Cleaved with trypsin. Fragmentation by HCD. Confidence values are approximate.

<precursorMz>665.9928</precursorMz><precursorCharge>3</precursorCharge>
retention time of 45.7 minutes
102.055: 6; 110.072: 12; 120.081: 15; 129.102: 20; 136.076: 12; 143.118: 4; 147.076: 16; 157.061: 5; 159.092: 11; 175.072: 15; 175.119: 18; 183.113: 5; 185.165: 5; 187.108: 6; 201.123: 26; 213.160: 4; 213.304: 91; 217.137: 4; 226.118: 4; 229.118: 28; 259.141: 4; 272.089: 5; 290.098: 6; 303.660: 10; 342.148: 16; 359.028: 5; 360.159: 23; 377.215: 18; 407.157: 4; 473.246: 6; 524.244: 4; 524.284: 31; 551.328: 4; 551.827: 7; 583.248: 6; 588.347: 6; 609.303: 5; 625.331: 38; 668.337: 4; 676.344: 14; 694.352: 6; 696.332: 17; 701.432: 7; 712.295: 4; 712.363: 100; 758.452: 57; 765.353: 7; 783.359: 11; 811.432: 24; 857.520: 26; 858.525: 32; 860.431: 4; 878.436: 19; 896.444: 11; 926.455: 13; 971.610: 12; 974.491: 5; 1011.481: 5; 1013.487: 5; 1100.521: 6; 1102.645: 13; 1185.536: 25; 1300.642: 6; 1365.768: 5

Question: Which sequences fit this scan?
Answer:
* SSGDVHLSISSDVSTFTTR (confidence 98%)

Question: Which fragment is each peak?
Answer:
110.072 → imm. H
120.081 → imm. F
147.076 → a(2)
157.061 → b(2)-H2O
175.072 → b(2)
175.119 → y(1)
183.113 → LS-H2O internal
187.108 → VS internal
201.123 → LS internal
259.141 → y(2)-NH3
272.089 → SSD-H2O internal
290.098 → SSD internal
377.215 → y(3)
524.284 → y(4)
583.248 → b(6)
625.331 → y(5)
668.337 → a(7)
694.352 → y(6)-H2O
696.332 → b(7)
712.363 → y(6)
765.353 → b(8)-H2O
783.359 → b(8)
811.432 → y(7)
878.436 → b(9)-H2O
896.444 → b(9)
926.455 → y(8)
1013.487 → y(9)
1100.521 → y(10)
1185.536 → b(12)
1300.642 → y(12)
Apparently also in the isolation window: EVMLVGIGDKIR [z=2] - b(2) 229.118, b(3) 360.159, b(4) 473.246, y(5) 588.347, y(6) 701.432, y(7) 758.452, y(8) 857.520